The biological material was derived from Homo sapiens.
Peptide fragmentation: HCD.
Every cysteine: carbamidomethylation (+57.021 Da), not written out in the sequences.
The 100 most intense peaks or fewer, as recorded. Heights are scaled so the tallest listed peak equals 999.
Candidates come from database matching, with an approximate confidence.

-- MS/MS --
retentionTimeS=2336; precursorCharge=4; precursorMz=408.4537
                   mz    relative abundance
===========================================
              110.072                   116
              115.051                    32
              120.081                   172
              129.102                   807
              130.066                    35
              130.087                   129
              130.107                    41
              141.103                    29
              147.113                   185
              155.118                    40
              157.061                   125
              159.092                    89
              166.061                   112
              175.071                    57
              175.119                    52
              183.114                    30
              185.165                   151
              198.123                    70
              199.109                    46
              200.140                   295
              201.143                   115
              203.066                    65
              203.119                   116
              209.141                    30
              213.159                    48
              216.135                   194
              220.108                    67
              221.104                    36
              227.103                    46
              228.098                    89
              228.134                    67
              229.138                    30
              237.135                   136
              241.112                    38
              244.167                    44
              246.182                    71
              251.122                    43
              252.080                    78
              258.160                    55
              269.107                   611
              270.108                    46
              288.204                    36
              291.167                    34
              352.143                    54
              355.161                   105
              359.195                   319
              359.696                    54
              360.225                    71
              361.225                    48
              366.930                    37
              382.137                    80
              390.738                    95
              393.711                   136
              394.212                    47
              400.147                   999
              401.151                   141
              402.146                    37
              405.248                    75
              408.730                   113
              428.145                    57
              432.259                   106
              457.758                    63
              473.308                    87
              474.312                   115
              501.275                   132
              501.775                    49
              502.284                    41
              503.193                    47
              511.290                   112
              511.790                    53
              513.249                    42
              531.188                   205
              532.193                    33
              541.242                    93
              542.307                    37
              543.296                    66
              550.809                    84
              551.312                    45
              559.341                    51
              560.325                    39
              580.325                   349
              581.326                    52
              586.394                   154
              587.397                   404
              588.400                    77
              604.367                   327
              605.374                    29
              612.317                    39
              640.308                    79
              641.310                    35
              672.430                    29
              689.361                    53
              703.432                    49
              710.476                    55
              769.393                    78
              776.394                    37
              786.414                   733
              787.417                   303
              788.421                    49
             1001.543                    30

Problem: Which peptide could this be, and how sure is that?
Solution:
  MHMMVSKPEQWVK, probability 0.99

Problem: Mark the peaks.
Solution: 147.113 [y1+]; 246.182 [y2+]; 432.259 [y3+]; 689.361 [y5+]; 786.414 [y6+]; 393.711 [y6++]; 457.758 [y7++]; 1001.543 [y8+]; 501.275 [y8++]; 550.809 [y9++]; 269.107 [b2+]; 400.147 [b3+]; 531.188 [b4+]; 129.102 [y1-H2O+]; 130.087 [y1-NH3+]; 542.307 [y4-H2O+]; 543.296 [y4-NH3+]; 769.393 [y6-NH3+]; 382.137 [b3-H2O+]; 241.112 [a2+]; 503.193 [a4+]; 355.161 [int. PEQ]; 541.242 [int. PEQW]; 640.308 [int. PEQWV]; 110.072 [imm(H)]; 159.092 [imm(W)]; 130.107 [y1-H2O+ iso1]; 270.108 [b2+ iso1]; 394.212 [y6++ iso1]; 401.151 [b3+ iso1]; 501.775 [y8++ iso1]; 532.193 [b4+ iso1]; 551.312 [y9++ iso1]; 641.310 [int. PEQWV iso1]; 787.417 [y6+ iso1]; 788.421 [y6+ iso2]

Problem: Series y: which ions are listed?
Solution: y1, y2, y3, y5, y6, y7, y8 and y9.